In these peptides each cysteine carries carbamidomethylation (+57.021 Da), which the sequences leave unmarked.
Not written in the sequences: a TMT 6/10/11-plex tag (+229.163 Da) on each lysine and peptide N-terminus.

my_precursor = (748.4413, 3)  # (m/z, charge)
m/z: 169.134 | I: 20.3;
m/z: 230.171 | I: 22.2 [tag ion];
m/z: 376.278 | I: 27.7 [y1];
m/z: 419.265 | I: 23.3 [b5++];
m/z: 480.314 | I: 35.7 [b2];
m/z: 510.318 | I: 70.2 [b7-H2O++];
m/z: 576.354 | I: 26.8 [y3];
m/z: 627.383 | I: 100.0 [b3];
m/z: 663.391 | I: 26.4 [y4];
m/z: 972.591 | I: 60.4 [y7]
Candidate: IHFPLVTYAPVISAEK (0.90)
Theoretical neutral mass: 2242.3131 Da | Mass error: -4.9 ppm | Matched intensity: 95% | Backbone bonds with an ion: 7 of 15 | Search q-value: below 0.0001 | Source protein: Tubulin alpha chain (tuba7l, Q6GQM1) | Observed mass: 2242.302 Da

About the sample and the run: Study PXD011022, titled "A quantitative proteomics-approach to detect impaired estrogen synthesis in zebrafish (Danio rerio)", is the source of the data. Species sampled: Danio rerio. Conditions of this sample: material: testis; time: 21 days exposure. Digest: trypsin. MS/MS acquired on Q Exactive.